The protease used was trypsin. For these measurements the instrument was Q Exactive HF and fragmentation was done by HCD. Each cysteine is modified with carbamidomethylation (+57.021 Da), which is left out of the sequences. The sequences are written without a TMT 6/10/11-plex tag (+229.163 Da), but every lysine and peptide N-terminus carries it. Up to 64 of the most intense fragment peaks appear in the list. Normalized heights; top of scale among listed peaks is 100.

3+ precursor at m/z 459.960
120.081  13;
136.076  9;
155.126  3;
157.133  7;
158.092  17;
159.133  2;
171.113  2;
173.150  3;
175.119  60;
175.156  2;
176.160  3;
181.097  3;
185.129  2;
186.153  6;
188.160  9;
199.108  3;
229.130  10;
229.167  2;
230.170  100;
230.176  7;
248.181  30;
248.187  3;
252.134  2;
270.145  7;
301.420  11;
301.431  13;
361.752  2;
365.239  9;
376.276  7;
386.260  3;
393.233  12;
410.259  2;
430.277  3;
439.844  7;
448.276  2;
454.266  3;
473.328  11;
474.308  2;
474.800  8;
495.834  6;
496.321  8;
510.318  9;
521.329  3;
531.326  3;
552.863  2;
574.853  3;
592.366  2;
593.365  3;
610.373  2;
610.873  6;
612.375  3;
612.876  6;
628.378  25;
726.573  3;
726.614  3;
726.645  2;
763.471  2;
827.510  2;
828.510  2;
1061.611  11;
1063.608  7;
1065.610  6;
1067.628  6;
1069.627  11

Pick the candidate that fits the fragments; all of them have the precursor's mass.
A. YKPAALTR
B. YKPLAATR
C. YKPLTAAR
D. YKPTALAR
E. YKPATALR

D, sequence YKPTALAR.

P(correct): 99%
Peak identities:
mz,ion
175.119,y1+ +R
430.277,y4+ +ALA
531.326,y5+ +T
628.378,y6+ +P
393.233,b1+ +Y
474.800,b4++ +KPT
510.318,b5++ +A
158.092,y1-NH3+
229.130,y2-NH3+
610.373,y6-H2O+
365.239,a1+
252.134,int. PTA-H2O
270.145,int. PTA
454.266,int. PTALA
136.076,imm. Y
230.170,cleaved tag